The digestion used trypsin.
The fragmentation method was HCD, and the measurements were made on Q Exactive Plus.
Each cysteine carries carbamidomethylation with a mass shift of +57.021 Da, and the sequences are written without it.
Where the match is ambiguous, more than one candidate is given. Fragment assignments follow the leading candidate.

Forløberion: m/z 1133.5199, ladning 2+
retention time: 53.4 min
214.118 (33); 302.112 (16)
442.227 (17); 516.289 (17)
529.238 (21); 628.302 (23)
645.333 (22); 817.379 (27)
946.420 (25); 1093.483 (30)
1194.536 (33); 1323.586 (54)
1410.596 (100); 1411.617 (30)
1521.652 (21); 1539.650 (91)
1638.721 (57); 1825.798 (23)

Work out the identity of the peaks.
214.12: b2, 302.11: internal DW, 442.23: b4, 516.29: y6, 529.24: internal NLDW, 628.30: b5, 645.33: y7, 817.38: y9, 946.42: y10, 1093.48: y11, 1194.54: y12, 1323.59: y13, 1410.60: y14, 1521.65: y15-H2O, 1539.65: y15, 1638.72: y16

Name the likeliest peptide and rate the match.
1. VNLDWVESETFEGDEGAAAAR [0.99]

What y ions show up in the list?
y6, y7, y9, y10, y11, y12, y13, y14, y15 and y16.

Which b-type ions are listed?
b2, b4 and b5.

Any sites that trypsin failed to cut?
No site was missed.